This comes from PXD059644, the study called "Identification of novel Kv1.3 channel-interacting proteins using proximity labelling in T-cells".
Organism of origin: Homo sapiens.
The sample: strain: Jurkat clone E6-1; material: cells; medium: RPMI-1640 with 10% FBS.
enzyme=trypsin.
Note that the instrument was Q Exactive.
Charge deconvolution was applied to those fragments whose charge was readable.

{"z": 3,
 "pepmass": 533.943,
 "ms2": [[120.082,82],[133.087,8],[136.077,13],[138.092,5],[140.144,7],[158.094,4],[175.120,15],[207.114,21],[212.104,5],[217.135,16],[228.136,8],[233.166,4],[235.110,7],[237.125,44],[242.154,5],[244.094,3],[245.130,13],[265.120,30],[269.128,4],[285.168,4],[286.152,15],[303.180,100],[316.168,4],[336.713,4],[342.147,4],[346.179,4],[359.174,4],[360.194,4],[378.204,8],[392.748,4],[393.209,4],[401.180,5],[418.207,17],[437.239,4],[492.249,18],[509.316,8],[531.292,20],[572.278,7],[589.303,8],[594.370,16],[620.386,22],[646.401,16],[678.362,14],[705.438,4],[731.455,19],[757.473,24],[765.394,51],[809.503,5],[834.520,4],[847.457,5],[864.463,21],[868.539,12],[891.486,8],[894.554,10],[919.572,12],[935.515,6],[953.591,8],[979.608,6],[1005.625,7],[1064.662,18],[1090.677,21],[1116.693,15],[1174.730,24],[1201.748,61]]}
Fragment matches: 303.180 -> y2, 120.082 -> imm F, 765.394 -> y6, 237.125 -> a2, 265.120 -> b2, 207.114 -> int SF-CO, 864.463 -> y7, 531.292 -> y4, 492.249 -> b4, 418.207 -> y3, 217.135 -> int PF-CO, 175.120 -> y1, 286.152 -> y2-NH3, 678.362 -> y5, 136.077 -> imm Y, 245.130 -> int PF, 228.136 -> int IN, 378.204 -> b3, 589.303 -> b5, 235.110 -> int SF, 572.278 -> b5-NH3, 401.180 -> y3-NH3, 212.104 -> int NP, 359.174 -> int NPF, 158.094 -> y1-NH3, 285.168 -> y2-H2O, 360.194 -> b3-H2O, 244.094 -> int DQ
Sequences that fit:
  TYINPFVSFLDQR, 50%
  TYINPFVSFIDQR, 50%
Leucine and isoleucine cannot be told apart here.
Precursor neutral mass: 1598.807 Da